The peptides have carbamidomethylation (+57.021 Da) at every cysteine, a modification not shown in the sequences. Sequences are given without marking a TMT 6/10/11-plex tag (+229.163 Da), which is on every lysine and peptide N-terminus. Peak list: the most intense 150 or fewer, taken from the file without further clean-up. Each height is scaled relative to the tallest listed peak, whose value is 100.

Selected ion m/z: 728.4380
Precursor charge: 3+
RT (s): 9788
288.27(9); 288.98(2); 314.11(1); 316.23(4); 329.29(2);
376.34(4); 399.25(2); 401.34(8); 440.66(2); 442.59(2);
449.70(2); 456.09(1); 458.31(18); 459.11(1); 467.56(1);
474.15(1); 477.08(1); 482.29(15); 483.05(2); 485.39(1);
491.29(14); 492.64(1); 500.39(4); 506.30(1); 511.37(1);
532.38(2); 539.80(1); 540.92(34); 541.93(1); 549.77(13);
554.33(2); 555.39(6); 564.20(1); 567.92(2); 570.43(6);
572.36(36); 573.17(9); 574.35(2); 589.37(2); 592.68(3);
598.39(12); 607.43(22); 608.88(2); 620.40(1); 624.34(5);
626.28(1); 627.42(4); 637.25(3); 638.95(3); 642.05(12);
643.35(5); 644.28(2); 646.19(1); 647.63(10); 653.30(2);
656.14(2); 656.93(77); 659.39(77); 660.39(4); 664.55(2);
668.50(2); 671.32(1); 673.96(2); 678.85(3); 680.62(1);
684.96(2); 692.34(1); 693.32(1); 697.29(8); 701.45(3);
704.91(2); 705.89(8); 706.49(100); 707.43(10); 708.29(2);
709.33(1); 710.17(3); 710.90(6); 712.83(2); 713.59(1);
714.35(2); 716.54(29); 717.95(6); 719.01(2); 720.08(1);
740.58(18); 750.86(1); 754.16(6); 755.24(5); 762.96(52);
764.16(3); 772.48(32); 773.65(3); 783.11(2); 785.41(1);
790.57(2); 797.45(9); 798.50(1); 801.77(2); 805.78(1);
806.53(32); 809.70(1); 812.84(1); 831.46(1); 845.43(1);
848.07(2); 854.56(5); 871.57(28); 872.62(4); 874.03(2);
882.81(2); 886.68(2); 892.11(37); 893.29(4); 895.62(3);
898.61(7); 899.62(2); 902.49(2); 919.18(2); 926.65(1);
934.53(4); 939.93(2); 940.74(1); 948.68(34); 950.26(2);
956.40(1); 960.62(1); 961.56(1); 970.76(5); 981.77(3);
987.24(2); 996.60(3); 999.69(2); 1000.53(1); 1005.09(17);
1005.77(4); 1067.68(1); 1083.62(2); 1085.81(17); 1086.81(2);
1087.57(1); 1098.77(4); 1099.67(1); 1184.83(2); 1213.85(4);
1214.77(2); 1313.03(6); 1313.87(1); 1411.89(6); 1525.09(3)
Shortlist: {"VIQGLGTTVDVVLSNGILR": "near certain, 99%"}
Calculated monoisotopic mass: 2182.2888 Da | Error: +1.5 ppm | Intensity explained: 70% | Cleavages seen: 15 of 18 | From protein: Eukaryotic translation initiation factor 5B (PAPYR_201, A0ABQ8UV46) | Residues: 647-665 | Protein's organism: Paratrimastix pyriformis | Order taken from the database: V1-Q3, G6-T7
Explained peaks: [(706.49, "b(12)++"), (659.39, "y(6)"), (656.93, "b(11)++"), (762.96, "b(13)++"), (892.11, "b(16)++"), (572.36, "y(5)"), (948.68, "b(17)++"), (540.92, "b(9)-H2O++"), (772.48, "y(7)"), (806.53, "b(14)++"), (871.57, "y(8)"), (607.43, "b(10)++"), (458.31, "y(4)"), (740.58, "b(5)"), (1085.81, "y(10)"), (1005.09, "b(18)++"), (549.77, "b(9)++"), (598.39, "b(10)-H2O++"), (573.17, "y(5) M+1"), (797.45, "b(6) or b(14)-H2O++"), (288.27, "y(2)"), (401.34, "y(3)"), (898.61, "b(7)"), (555.39, "y(5)-NH3"), (570.43, "b(3)"), (1411.89, "b(12)"), (643.35, "y(12)++"), (970.76, "y(9)"), (660.39, "y(6) M+1"), (1213.85, "b(10)"), (627.42, "b(4)"), (1098.77, "b(9)"), (872.62, "y(8) M+1"), (773.65, "y(7) M+1"), (999.69, "b(8)"), (1086.81, "y(10) M+1"), (899.62, "b(7) M+1"), (1214.77, "b(10) M+1"), (459.11, "y(4) M+1"), (1000.53, "b(8) M+1"), (1099.67, "b(9) M+1")]

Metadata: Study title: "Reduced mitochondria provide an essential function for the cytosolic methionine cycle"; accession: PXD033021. Sampled organism(s): Paratrimastix pyriformis. enzyme=trypsin. Fragmentation was carried out by CID, with Orbitrap Fusion as the instrument. Fragment masses are of low resolution, good to about 0.5 m/z.